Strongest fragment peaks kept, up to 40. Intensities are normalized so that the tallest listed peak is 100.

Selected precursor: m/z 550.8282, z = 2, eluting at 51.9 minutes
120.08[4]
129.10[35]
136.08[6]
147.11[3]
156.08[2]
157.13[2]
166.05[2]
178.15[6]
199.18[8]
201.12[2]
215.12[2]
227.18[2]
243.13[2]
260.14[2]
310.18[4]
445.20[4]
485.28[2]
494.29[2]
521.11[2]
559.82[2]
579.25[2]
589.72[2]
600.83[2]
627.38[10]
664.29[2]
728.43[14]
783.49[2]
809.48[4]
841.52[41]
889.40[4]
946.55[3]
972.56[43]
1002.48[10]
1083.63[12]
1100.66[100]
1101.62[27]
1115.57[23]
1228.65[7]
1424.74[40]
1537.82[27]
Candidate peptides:
#1 KMLTPRIEL (confidence 99%)
Mods: none
Backbone bonds with an ion: 5 of 8
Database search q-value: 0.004
Observed mass: 1099.642 Da
Residues the ladder does not order: P5-E8
Fragment assignments:
120.08[4] [unassigned]
129.10[35] [unassigned]
136.08[6] [unassigned]
147.11[3] [unassigned]
156.08[2] [unassigned]
157.13[2] [unassigned]
166.05[2] [unassigned]
178.15[6] [unassigned]
199.18[8] [unassigned]
201.12[2] [unassigned]
215.12[2] [unassigned]
227.18[2] [unassigned]
243.13[2] [y(2)-H2O]
260.14[2] [b(2)]
310.18[4] [unassigned]
445.20[4] [unassigned]
485.28[2] [b(8)²⁺]
494.29[2] [unassigned]
521.11[2] [unassigned]
559.82[2] [unassigned]
579.25[2] [unassigned]
589.72[2] [unassigned]
600.83[2] [unassigned]
627.38[10] [y(5)]
664.29[2] [unassigned]
728.43[14] [y(6)]
783.49[2] [unassigned]
809.48[4] [unassigned]
841.52[41] [y(7)]
889.40[4] [unassigned]
946.55[3] [unassigned]
972.56[43] [y(8)]
1002.48[10] [unassigned]
1083.63[12] [unassigned]
1100.66[100] [precursor]
1101.62[27] [unassigned]
1115.57[23] [unassigned]
1228.65[7] [unassigned]
1424.74[40] [unassigned]
1537.82[27] [unassigned]

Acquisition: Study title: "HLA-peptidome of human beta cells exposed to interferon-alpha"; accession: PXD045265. Organism: Homo sapiens. Experimental condition: strain: ECN90 beta-cell line; material: pancreatic beta cells; treatment: interferon-alpha; fraction: odd HPLC fractions pool. There was no protease digestion in this experiment. These spectra were measured on Q Exactive HF.